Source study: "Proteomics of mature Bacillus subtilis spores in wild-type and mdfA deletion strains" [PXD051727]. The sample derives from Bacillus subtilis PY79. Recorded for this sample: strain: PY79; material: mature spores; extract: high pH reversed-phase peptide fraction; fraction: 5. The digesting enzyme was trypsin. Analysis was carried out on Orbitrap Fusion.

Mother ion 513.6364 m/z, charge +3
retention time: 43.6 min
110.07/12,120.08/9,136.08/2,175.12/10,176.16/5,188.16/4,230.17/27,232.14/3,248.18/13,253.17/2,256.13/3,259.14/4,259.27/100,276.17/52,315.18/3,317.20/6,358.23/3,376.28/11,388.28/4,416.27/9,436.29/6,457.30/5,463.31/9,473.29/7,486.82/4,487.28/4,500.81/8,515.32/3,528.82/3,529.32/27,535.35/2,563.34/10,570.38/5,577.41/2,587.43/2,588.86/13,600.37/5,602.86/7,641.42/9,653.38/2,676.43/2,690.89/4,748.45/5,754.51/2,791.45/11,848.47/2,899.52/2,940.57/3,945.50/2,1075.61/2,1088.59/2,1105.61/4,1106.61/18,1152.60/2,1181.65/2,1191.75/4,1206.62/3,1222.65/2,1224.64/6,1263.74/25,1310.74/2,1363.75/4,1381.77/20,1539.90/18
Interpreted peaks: {"y1": 175.12, "y2": 276.17, "y4": 748.45, "b1": 317.20, "b2": 416.27, "b3": 563.34, "b4": 676.43, "b5": 791.45, "b7": 1263.74, "y2-17": 259.14, "y7-17": 1106.61, "a2": 388.28, "a3": 535.35, "imm F": 120.08, "intact tag": 230.17}
Likeliest peptide: (tmt)-SVFIN(deam)K(tmt)DTR
How sure: confident, 99%
Could also be: none in contention
PTMs: a TMT 6/10/11-plex tag on the N-terminus, deamidation on N5 and a TMT 6/10/11-plex tag on K6 | Elemental formula: C63[13C]8H117N15[15N]2O20 | Calculated mass: 1537.8870 Da | Bond coverage: 7 of 8 | From protein: Succinate--CoA ligase [ADP-forming] subunit alpha (sucD, P80865) | Position in protein: 2-10 | Neutral mass: 1537.887 Da | Residues whose order the peaks leave open: K6-D7